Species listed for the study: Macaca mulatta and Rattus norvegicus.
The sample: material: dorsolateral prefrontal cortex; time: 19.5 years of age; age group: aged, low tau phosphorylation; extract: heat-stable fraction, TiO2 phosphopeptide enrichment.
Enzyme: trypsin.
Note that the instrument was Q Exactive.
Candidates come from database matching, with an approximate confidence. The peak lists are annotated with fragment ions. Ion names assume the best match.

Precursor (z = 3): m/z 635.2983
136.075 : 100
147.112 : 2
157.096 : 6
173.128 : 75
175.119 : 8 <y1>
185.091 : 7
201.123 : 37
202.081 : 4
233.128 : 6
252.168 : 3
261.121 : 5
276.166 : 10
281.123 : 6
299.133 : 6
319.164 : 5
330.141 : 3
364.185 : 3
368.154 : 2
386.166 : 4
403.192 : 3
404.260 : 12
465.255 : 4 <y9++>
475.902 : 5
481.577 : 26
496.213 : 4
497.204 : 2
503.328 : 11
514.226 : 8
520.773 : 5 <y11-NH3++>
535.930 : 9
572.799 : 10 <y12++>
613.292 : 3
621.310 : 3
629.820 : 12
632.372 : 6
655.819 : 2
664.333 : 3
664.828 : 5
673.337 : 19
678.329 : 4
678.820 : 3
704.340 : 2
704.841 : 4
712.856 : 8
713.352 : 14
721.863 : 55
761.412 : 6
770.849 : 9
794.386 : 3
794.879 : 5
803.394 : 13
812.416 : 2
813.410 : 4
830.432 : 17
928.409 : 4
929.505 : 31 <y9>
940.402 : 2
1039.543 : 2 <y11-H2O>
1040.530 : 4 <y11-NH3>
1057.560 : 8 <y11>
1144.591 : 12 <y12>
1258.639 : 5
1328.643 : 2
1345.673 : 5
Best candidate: GPQNPS(ph)VSGAPGPTPHPAR
Estimated confidence: weak, 60%
Observed mass: 1902.873 Da